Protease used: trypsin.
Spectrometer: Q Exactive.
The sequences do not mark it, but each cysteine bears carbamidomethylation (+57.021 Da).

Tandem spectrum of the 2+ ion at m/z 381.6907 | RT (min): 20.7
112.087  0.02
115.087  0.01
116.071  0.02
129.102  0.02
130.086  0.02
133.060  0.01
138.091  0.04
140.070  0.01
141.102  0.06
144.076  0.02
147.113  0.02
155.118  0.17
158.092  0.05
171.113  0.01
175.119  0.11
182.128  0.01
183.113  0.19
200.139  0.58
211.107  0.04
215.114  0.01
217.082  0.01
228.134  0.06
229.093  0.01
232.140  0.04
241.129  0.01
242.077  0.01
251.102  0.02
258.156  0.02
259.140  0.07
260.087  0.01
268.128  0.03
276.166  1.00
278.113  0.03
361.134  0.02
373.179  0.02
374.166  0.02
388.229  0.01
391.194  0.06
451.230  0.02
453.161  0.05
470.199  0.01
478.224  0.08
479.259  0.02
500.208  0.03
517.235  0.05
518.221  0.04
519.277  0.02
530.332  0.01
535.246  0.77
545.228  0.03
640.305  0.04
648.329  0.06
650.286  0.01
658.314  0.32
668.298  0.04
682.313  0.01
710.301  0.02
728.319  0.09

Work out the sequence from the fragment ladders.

With a charge of 2+, the precursor at m/z 381.6907 amounts to 761.367 Da as a neutral molecule.

y ions, from the C-terminus, starting at water plus a proton (19.018):
y1 175.119: +156.101 = R
y2 276.166: +101.047 = T
y3 391.194: +115.028 = D
y4 478.224: +87.030 = S
y5 535.246: +57.022 = G
y6 648.329: +113.083 = L/I
Going from the last y ion to the whole peptide (MH+): 114.05 = N

Match = NLGSDTR, mass (calc.) = 761.367 Da. These steps cannot tell L from I.

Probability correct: 0.99
Ion assignments:
276.166: y2
535.246: y5
200.139: a2
175.119: y1
478.224: y4
259.140: y2-NH3
648.329: y6
391.194: y3
228.134: b2
517.235: y5-H2O
158.092: y1-NH3
518.221: y5-NH3
211.107: b2-NH3
268.128: y5^2+
373.179: p-NH3^2+
258.156: y2-H2O
361.134: internal GSDT
112.087: immonium R-NH3
374.166: y3-NH3
242.077: internal GSD-H2O
217.082: internal DT
260.087: internal GSD
171.113: internal LG